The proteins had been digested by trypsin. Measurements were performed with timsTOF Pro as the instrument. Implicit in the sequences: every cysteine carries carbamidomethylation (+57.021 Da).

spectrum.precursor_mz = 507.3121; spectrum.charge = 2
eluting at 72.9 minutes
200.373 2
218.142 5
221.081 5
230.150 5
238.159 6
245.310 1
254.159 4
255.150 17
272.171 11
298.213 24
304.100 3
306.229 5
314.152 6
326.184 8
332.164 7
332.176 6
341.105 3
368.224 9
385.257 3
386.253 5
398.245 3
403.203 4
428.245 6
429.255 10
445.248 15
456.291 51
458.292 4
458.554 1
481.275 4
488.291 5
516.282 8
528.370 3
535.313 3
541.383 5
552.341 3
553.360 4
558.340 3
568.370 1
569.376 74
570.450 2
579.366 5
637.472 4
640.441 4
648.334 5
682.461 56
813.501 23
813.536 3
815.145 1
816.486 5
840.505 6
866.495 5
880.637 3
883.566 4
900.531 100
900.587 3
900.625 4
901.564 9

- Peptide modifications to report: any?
  No reportable modification.

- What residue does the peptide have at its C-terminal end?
  That is arginine (R).

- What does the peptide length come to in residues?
  It has 9 residues.

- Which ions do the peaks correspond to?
  y_2-H2O 254.159 | y_2 272.171 | internal LIA 298.213 | b_3-H2O 314.152 | b_3 332.164 | y_3-NH3 368.224 | y_3 385.257 | internal MLIA 429.255 | b_4 445.248 | y_4 456.291 | y_5 569.376 | y_6 682.461 | y_7 813.501 | y_8 900.531

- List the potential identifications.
  ISMLIALPR (99%)

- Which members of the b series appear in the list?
  b3 and b4.

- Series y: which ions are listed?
  y2, y3, y4, y5, y6, y7 and y8.